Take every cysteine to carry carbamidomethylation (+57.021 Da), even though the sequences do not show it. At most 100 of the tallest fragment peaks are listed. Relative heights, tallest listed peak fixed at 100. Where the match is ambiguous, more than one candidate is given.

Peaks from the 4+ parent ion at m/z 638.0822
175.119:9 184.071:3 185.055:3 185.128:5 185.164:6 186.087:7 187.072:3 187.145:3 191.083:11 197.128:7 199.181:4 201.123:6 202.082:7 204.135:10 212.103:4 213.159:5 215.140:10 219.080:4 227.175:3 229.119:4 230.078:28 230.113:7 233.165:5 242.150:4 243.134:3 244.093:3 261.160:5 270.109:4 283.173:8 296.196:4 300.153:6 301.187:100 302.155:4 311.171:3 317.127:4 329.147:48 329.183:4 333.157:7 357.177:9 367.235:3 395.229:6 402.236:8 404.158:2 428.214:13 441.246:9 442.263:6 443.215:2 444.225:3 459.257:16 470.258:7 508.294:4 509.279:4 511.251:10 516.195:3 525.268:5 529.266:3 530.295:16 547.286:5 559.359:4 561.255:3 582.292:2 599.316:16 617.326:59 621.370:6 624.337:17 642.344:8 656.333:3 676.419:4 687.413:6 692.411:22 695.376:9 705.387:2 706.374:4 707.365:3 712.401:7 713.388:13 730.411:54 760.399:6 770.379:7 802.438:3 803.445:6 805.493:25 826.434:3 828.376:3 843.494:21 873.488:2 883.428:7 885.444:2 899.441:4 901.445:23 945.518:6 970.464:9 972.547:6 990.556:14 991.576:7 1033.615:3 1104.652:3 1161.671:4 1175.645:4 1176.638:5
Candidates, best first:
1) NDVVTIAMGLAASMGQFLLSAGTPGK, 0.99
Monoisotopic mass: 2548.3029 Da; Intensity explained: 68%; Species: Streptomyces rimosus; Precursor neutral mass: 2548.300 Da
Assigned peaks: internal-IA = 185.128; internal-GQ = 186.087; internal-TI-CO = 187.145; internal-TI-H2O = 197.128; internal-LL-CO = 199.181; internal-VT = 201.123; a2 = 202.082; y2 = 204.135; internal-AAS-H2O = 212.103; internal-TI = 215.140; internal-SM = 219.080; internal-LL = 227.175; b2 = 230.078; internal-AAS = 230.113; internal-FL-CO = 233.165; internal-GLA = 242.150; internal-FL = 261.160; y3 = 301.187; internal-MGL = 302.155; internal-MGQ = 317.127; b3 = 329.147; internal-LSAG = 329.183; internal-GQF = 333.157; y4 = 402.236; internal-SMGQ = 404.158; b4 = 428.214; y5-H2O = 441.246; y5 = 459.257; b5-H2O = 511.251; b5 = 529.266; y6 = 530.295; y7-H2O = 599.316; y7 = 617.326; b6-H2O = 624.337; b6 = 642.344; b7-H2O = 695.376; y8-H2O = 712.401; b7 = 713.388; y8 = 730.411; y9 = 843.494; b9-H2O = 883.428; b9 = 901.445; y10-H2O = 972.547; y10 = 990.556; y12 = 1175.645

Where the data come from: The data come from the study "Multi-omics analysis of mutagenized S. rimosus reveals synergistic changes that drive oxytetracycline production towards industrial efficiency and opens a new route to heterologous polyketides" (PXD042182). Sample organism: Streptomyces rimosus subsp. rimosus. Experimental condition: material: cells. Enzyme used for proteolysis: trypsin. Instrument | Q Exactive HF. Multiply charged fragments may be listed at their singly charged m/z, since the data were charge-deconvoluted.